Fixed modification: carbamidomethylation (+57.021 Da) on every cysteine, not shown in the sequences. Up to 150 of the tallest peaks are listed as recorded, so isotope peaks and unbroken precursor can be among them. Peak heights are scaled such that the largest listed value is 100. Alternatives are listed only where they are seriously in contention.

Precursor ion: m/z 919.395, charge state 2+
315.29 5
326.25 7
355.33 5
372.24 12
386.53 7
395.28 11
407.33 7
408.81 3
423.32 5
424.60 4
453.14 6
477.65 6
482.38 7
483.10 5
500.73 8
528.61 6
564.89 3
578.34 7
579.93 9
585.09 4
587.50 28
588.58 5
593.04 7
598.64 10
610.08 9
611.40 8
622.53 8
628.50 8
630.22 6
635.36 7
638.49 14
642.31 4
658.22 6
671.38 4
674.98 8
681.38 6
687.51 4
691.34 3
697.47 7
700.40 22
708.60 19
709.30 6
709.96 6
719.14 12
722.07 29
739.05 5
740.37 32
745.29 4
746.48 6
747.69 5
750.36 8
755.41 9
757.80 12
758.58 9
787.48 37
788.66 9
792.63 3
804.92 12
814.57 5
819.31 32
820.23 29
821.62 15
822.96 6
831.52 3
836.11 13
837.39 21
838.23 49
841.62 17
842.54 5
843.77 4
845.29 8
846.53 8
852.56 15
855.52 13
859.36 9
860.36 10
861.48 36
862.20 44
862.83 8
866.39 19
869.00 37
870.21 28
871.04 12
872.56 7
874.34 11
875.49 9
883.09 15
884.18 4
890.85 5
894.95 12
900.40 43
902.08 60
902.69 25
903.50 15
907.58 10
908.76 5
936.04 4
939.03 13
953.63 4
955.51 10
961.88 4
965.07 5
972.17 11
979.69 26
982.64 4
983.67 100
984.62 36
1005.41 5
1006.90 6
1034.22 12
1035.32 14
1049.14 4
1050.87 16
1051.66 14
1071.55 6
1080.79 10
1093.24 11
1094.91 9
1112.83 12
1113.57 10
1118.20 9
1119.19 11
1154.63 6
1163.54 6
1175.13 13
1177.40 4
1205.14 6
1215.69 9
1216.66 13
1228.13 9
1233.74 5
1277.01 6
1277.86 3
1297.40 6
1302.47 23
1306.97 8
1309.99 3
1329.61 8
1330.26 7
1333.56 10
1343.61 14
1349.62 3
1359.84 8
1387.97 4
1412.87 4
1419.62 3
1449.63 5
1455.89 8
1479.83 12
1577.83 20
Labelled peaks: -
Proposed peptide: unknown
Observed mass: 1836.775 Da

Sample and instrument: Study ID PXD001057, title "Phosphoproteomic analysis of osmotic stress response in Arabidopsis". Sample origin: Arabidopsis thaliana. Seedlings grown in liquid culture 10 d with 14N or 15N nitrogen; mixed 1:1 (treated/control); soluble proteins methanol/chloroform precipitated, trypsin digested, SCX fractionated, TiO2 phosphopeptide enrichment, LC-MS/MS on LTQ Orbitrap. Sample details: strain: Columbia-0; genotype: wild type; time: 10 d growth, 5 min treatment; medium: modified Murashige and Skoog liquid medium with 1% sucrose; extract: soluble fraction, phosphopeptides enriched by TiO2; fraction: SCX fraction 4. Instrument of acquisition: LTQ Orbitrap. Fragment masses are of low resolution, good to about 0.5 m/z.